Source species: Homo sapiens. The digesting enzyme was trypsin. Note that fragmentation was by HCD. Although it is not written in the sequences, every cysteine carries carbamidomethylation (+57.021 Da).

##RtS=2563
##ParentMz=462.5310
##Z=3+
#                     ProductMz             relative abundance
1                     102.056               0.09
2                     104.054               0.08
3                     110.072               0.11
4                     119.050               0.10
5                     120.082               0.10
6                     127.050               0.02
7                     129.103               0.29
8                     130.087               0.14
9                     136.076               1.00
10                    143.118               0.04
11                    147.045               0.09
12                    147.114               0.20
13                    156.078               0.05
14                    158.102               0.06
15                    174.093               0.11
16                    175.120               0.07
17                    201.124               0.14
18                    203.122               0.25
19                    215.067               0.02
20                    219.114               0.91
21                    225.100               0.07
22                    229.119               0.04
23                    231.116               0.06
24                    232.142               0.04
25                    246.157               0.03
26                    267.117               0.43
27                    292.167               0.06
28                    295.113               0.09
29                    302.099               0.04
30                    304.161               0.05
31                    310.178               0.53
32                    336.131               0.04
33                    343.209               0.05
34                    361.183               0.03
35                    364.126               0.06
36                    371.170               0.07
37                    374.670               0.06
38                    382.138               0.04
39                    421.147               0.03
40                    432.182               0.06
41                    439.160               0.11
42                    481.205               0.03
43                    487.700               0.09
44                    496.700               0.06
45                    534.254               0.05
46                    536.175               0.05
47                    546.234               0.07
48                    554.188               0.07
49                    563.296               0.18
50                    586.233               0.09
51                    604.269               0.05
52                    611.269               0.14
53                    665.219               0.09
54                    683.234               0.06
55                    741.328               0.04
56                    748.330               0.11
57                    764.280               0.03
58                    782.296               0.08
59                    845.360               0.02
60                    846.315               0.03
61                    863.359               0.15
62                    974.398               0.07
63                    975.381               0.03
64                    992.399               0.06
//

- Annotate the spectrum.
  102.06 is immonium E, 104.05 is immonium M, 110.07 is immonium H, 129.10 is y1-H2O, 130.09 is y1-NH3, 136.08 is immonium Y, 147.11 is y1, 201.12 is internal-VE-CO, 203.12 is internal-MV-CO, 229.12 is internal-VE, 231.12 is internal-MV, 267.12 is a2, 292.17 is y2-H2O, 295.11 is b2, 302.10 is internal-GED, 310.18 is y2, 364.13 is internal-EN(+0.98)H-H2O, 374.67 is y6 2+, 382.14 is internal-EN(+0.98)H, 432.18 is y7 2+, 439.16 is internal-EN(+0.98)HG, 481.21 is internal-VEN(+0.98)H, 487.70 is y8-H2O 2+, 496.70 is y8 2+, 546.23 is y9 2+, 611.27 is y5, 748.33 is y6, 863.36 is y7, 974.40 is y8-H2O, 975.38 is y8-NH3, 992.40 is y8

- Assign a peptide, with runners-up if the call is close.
  1. YMVEN(+0.98)HGEDYK, almost certain

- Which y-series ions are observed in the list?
  y1, y2, y5, y6, y7, y8 and y9.

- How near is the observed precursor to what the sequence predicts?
  We calculate m/z 462.5275, so the error is +7.7 ppm.

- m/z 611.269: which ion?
  m/z: 611.269 | Ion: y5 | Description: the last 5 residues (GEDYK), charge 1+